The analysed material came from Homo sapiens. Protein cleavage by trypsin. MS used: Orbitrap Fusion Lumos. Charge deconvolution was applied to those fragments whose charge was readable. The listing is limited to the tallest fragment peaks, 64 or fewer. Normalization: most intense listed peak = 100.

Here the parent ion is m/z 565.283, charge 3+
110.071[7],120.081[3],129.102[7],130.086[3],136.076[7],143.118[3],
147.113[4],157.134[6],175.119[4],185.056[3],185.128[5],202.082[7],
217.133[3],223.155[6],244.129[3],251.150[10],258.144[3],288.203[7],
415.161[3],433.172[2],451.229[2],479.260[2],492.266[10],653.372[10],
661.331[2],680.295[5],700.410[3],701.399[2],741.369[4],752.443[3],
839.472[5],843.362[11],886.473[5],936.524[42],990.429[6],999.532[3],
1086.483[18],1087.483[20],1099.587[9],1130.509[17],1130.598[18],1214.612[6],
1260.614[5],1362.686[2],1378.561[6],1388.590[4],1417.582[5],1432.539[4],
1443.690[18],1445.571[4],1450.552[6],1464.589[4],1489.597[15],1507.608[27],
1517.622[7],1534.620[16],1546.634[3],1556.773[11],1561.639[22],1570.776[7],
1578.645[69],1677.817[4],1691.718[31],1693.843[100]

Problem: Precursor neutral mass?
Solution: Applying (m/z − 1.00728) × 3 yields 1692.827 Da.

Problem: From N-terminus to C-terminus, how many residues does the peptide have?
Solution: It contains 13 residues.

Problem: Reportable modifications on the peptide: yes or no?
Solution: No, none to report.

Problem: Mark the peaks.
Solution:
ion	m/z
y8	1087.48
y11	1443.69
y6	843.36
y12	1556.77
b2	251.15
immonium H	110.07
immonium Y	136.08
a2	223.16
y7	990.43
y5	680.30
y1	175.12
immonium F	120.08
y3	451.23
b4	479.26

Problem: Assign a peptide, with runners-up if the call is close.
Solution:
#1 HLLDKPFYNDFER (prob. 0.99)

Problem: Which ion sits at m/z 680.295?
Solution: The ion y5 accounts for m/z 680.295: the last 5 residues (NDFER), charge 1+.

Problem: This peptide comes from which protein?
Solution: Polyunsaturated fatty acid 5-lipoxygenase (ALOX5, P09917), residues 36 to 48.

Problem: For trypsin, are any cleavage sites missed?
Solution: None.

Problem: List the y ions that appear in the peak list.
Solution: y1, y3, y5, y6, y7, y8, y11 and y12.